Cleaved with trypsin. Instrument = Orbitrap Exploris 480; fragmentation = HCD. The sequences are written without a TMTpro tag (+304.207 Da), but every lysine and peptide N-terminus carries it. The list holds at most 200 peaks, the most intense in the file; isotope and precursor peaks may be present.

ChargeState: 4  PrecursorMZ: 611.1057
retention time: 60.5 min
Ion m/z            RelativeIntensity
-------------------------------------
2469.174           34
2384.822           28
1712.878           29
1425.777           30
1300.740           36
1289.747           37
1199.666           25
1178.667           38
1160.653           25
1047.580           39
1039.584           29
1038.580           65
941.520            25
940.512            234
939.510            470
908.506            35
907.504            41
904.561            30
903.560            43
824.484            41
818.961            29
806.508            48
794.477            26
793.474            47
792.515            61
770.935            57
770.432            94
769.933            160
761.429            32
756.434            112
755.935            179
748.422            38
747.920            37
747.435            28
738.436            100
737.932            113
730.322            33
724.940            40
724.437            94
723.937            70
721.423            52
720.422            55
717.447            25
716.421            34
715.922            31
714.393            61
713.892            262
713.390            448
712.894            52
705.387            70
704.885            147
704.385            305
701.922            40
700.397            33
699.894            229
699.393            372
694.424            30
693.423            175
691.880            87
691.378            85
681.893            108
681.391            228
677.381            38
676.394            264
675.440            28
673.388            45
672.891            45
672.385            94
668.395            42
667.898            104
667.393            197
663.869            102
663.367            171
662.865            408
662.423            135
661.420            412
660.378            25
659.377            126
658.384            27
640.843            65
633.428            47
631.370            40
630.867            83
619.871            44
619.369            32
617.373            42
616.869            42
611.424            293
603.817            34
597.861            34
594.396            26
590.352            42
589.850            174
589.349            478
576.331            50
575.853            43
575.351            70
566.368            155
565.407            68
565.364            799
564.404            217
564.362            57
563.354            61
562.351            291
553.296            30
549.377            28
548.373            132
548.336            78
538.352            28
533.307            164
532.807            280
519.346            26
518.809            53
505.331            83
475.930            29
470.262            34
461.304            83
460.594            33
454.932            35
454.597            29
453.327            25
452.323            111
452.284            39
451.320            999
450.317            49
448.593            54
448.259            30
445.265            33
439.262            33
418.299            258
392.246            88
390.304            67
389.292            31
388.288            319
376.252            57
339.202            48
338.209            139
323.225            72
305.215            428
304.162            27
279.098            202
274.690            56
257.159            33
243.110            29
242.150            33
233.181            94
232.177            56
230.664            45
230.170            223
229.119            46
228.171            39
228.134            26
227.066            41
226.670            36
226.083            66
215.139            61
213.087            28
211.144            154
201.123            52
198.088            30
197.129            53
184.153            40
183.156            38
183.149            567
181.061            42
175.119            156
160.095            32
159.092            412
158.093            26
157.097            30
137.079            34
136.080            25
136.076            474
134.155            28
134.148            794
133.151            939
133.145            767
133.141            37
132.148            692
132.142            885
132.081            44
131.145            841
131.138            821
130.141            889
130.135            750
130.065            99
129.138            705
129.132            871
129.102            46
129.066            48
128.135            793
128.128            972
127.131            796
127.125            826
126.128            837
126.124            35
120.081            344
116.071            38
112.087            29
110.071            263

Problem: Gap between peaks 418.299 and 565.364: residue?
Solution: The two peaks differ by 147.065; this matches phenylalanine (F), residue mass 147.068.

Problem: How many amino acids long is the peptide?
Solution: Its length is 15 residues.

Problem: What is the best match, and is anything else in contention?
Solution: LFLDRDLM[+15.9949]TLPIQNK, probability 99%

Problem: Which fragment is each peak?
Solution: R-NH3 immonium at 112.087; F immonium at 120.081; tag reporter at 126.124; tag reporter at 126.128; tag reporter at 127.125; tag reporter at 127.131; tag reporter at 128.128; tag reporter at 128.135; tag reporter at 129.132; tag reporter at 129.138; tag reporter at 130.135; tag reporter at 130.141; tag reporter at 131.138; tag reporter at 131.145; tag reporter at 132.142; tag reporter at 132.148; tag reporter at 133.141; tag reporter at 133.145; tag reporter at 133.151; tag reporter at 134.148; tag reporter at 134.155; tag ion at 305.215; int(PIQ) at 339.202; a1 at 390.304; b1 at 418.299; y1 at 451.320; y5^2 at 452.284; y1 13C at 452.323; y1 13C2 at 453.327; b6^2 at 532.807; b6^2 13C at 533.307; y2-NH3 at 548.336; b2 at 565.364; b2 13C at 566.368; b7^2 at 589.349; b7^2 13C at 589.850; b7^2 13C2 at 590.352; b8^2 at 662.865; b8^2 13C at 663.367; b8^2 13C2 at 663.869; y3-NH3 at 676.394; y3 at 693.423; y3 13C at 694.424; b9-H2O^2 at 704.385; b9-H2O^2 13C at 704.885; b9-H2O^2 13C2 at 705.387; b9^2 at 713.390; b9^2 13C at 713.892; b9^2 13C2 at 714.393; b10-NH3^2 at 761.429; b10^2 at 769.933; b10^2 13C at 770.432; b10^2 13C2 at 770.935; b4 at 793.474; b4 13C at 794.477; y4 at 806.508; y5 at 903.560; y5 13C at 904.561; b6-NH3 at 1047.580; b7-NH3 at 1160.653; b9 at 1425.777

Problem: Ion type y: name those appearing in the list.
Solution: y1, y3, y4 and y5.

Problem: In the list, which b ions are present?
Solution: b1, b2, b4, b6, b7, b8, b9 and b10.

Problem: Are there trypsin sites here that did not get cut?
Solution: The sequence shows 1: after R5.